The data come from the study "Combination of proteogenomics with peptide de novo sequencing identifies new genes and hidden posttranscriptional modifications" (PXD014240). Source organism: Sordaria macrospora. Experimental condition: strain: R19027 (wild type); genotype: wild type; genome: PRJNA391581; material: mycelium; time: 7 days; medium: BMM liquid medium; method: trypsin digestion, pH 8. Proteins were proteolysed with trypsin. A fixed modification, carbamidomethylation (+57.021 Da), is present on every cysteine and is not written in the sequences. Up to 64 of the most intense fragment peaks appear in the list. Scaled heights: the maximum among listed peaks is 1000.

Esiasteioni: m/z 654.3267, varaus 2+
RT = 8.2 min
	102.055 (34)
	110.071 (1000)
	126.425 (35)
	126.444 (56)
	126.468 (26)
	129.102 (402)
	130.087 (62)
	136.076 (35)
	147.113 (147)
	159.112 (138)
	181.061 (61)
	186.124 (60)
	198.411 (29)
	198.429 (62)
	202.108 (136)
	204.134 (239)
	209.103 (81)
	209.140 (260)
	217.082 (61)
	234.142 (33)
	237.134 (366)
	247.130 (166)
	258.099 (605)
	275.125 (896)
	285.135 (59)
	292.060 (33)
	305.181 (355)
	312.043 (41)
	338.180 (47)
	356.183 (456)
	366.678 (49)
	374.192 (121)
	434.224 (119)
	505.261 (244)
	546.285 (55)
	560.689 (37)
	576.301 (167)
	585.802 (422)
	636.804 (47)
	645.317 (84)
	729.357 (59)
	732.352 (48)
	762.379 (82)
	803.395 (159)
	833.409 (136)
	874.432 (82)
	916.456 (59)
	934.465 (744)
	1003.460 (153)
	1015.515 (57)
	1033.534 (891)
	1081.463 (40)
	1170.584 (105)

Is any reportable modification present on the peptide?
No modifications to list.

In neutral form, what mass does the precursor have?
1306.639 Da, the result of (m/z minus 1.00728) times 2.

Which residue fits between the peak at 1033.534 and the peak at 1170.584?
Here the gap is 137.050, a match for histidine (H) with its residue mass of 137.059.

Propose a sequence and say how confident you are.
{"HHVTAWAAETGK": 0.99}

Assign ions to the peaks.
110.071 -> immonium H, 275.125 -> b2+, 1033.534 -> y10+, 934.465 -> y9+, 356.183 -> b3-H2O+, 585.802 -> y11++, 129.102 -> y1-H2O+, 237.134 -> internal HV, 305.181 -> y3+, 209.140 -> internal HV-CO, 505.261 -> y5+, 204.134 -> y2+, 576.301 -> y6+, 247.130 -> a2+, 803.395 -> b7+, 1003.460 -> b9+, 147.113 -> y1+, 833.409 -> y8+, 374.192 -> b3+, 434.224 -> y4+, 1170.584 -> y11+, 645.317 -> p-H2O++, 762.379 -> y7+, 874.432 -> b8+, 130.087 -> y1-NH3+, 186.124 -> y2-H2O+, 916.456 -> y9-H2O+, 1015.515 -> y10-H2O+, 546.285 -> b5+, 366.678 -> b6++, 732.352 -> b6+, 338.180 -> internal HVT, 102.055 -> immonium E

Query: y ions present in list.
y1, y2, y3, y4, y5, y6, y7, y8, y9, y10 and y11.

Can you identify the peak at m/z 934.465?
The peak at m/z 934.465 is assigned to y9+, which represents the last 9 residues (TAWAAETGK), charge 1+.

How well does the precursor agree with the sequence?
Theory gives m/z 654.3282; the error is then -2.3 ppm.

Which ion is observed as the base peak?
m/z 110.071 represents immonium H, namely the immonium ion of histidine.